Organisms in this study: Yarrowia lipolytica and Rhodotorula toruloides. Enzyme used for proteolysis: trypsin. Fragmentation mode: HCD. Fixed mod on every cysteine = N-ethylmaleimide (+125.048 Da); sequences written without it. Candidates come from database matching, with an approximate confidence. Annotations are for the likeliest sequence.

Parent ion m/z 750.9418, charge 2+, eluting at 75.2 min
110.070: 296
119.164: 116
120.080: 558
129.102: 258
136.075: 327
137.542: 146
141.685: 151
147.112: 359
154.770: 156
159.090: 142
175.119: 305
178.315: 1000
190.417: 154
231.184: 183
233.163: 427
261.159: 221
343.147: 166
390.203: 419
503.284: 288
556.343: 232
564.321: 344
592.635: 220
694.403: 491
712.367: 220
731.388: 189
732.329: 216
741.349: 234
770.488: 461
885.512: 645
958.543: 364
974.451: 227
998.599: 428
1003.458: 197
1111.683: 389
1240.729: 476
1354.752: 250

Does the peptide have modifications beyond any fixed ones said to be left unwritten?
No.

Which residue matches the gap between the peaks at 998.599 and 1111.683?
A gap of 113.084 fits leucine or isoleucine (L/I), residue mass 113.084.

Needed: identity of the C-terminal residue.
Lysine, written K.

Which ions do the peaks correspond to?
147.11 y1; 770.49 y7; 885.51 y8; 998.60 y9; 1111.68 y10; 556.34 y10^2+; 1240.73 y11; 694.40 y12^2+; 261.16 b2; 390.20 b3; 503.28 b4; 731.39 b6; 958.54 b8; 1354.75 b12; 129.10 y1-18; 233.16 a2; 120.08 imm F

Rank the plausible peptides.
IFELLDARPLSVK 99%

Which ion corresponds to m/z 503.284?
The peak at m/z 503.284 belongs to b4, i.e. the first 4 residues (IFEL), charge 1+.

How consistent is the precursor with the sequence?
Theory gives m/z 750.9429; the error is then -1.4 ppm.